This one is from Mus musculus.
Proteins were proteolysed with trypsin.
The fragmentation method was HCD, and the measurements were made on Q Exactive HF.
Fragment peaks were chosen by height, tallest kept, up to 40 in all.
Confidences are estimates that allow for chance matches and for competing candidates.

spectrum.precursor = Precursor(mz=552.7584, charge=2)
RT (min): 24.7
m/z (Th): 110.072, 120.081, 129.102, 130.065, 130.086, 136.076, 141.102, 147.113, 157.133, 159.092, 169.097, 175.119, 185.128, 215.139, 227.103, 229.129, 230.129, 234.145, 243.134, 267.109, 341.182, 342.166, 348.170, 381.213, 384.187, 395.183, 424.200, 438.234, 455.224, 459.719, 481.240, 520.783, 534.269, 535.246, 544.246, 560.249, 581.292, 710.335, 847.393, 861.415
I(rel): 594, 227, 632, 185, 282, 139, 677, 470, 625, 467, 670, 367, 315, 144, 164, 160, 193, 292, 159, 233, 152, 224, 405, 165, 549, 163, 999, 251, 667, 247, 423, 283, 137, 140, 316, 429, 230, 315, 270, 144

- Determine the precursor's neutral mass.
  1103.502 Da; that is (m/z − 1.00728) times 2.

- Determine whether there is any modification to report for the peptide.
  The answer is no.

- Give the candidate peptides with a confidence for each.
  1. WAHEAEFSK (0.99)

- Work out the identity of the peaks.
  110.072: imm H; 120.081: imm F; 129.102: y1-H2O; 130.086: y1-NH3; 147.113: y1; 159.092: imm W; 230.129: a2; 234.145: y2; 381.213: y3; 395.183: b3; 424.200: y7++; 459.719: y8++; 544.246: parent-NH3++; 581.292: y5; 710.335: y6; 847.393: y7